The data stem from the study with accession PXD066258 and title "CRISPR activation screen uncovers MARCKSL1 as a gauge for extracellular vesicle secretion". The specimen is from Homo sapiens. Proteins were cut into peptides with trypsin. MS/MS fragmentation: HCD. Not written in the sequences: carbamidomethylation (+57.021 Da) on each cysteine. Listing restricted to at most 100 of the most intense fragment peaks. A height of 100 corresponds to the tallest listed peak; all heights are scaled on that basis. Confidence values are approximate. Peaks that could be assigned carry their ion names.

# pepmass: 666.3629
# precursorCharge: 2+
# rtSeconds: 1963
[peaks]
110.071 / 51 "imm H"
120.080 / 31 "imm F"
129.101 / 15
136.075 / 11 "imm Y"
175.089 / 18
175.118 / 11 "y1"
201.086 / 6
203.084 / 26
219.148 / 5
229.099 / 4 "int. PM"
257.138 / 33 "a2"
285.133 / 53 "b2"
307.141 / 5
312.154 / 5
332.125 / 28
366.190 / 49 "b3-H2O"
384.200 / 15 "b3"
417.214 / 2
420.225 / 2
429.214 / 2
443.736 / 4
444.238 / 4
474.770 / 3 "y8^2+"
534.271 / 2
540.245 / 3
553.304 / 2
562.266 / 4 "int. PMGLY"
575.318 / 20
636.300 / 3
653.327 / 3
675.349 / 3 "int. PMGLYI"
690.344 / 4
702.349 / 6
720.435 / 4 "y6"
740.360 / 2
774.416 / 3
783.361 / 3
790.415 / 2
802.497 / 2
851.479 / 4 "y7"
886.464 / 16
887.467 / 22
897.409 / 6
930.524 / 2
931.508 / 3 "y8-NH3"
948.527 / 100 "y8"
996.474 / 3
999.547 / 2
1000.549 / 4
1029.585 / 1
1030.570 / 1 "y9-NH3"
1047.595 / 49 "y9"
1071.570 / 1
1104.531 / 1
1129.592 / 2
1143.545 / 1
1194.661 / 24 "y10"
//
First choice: HFVPMGLYIVR
Est. probability: 0.99
Lower-ranked matches: -
Molecular formula: C64H98N16O13S; Theoretical neutral mass: 1330.7220 Da; Matched intensity: 66%; Protein match: Cap-specific mRNA (nucleoside-2'-O-)-methyltransferase 1 (CMTR1, Q8N1G2); Location: 742-752; Taxon: Homo sapiens; Observed mass: 1330.711 Da; Stretches of unproven order: G6-V10